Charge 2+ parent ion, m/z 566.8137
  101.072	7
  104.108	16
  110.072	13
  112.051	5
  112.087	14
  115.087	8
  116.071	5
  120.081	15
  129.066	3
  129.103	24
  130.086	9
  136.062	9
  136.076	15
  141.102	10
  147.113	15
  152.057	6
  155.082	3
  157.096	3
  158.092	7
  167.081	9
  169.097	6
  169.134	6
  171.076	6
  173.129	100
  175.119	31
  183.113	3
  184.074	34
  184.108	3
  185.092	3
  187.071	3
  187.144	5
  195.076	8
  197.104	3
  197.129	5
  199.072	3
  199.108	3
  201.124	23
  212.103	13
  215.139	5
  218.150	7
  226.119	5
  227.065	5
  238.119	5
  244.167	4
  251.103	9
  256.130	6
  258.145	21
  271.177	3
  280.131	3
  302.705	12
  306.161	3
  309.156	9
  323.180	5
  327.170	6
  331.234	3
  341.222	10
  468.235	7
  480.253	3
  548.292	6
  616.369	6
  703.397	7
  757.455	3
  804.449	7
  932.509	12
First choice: SLGATSGVELAK
Posterior probability: 99%
Chemical formula: C48H85N13O18 | Error: -0.6 ppm | Bonds covered: 8 of 11 | Protein: Mitochondrial phosphate carrier protein (NCU05390, Q1K8S4) | Position in protein: 308-319 | Species: Neurospora crassa
Peak annotations: 129.103 (y1-18), 130.086 (y1-17), 147.113 (y1), 173.129 (a2), 183.113 (b2-18), 201.124 (b2), 218.150 (y2), 258.145 (b3), 331.234 (y3), 616.369 (y6), 703.397 (y7), 804.449 (y8), 932.509 (y10)

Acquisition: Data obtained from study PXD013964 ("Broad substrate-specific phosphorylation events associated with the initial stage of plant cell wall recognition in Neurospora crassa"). The analysed material came from Neurospora crassa. Protease: trypsin. Instrument used: Q Exactive.